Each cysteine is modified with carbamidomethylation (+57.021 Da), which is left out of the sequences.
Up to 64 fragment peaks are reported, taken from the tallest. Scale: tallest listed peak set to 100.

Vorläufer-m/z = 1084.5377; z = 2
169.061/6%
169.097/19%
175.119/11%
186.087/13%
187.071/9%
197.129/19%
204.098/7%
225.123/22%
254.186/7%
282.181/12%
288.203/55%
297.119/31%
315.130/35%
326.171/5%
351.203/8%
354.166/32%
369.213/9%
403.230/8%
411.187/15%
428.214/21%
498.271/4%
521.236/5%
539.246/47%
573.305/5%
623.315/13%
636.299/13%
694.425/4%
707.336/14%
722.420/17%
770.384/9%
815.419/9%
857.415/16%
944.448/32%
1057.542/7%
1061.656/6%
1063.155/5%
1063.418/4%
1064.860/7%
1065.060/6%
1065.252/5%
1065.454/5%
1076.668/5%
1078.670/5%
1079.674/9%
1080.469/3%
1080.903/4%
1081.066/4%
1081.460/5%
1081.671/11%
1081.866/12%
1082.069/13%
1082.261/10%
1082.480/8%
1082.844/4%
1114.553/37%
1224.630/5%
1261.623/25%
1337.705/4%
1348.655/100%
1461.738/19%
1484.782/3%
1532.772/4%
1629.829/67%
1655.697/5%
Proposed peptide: (pyro)-QIEGQPAISFGLSSFGYDIR
Confidence in the match: very strong
Mods: cyclisation to pyroglutamate on the N-terminus
Calculated mass: 2167.0586 Da
Explained intensity: 79%
Measured neutral mass: 2167.061 Da
Order not fixed by the main ion series: Q1-I2, G11-L12, G16-Y17
Fragment annotation: 169.061 [int(EG-H2O)] | 169.097 [int(PA)] | 175.119 [y1] | 186.087 [int(GQ)] | 187.071 [int(EG)] | 197.129 [a2] | 225.123 [b2] | 282.181 [int(PAI)] | 288.203 [y2] | 297.119 [int(EGQ-H2O)] | 315.130 [int(EGQ)] | 326.171 [a3] | 354.166 [b3] | 369.213 [int(PAIS)] | 403.230 [y3] | 411.187 [b4] | 428.214 [int(IEGQ)] | 521.236 [b5-H2O] | 539.246 [b5] | 573.305 [int(PAISFG)] | 623.315 [y5] | 636.299 [b6] | 707.336 [b7] | 770.384 [y6] | 815.419 [y15²⁺] | 857.415 [y7] | 944.448 [y8] | 1114.553 [y10] | 1224.630 [b12] | 1261.623 [y11] | 1348.655 [y12] | 1461.738 [y13] | 1532.772 [y14] | 1629.829 [y15]

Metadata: Organism(s): Synechocystis sp. PCC 6803 substr. GT-I. Enzymatic digestion was performed using trypsin. Setup: Q Exactive HF, HCD.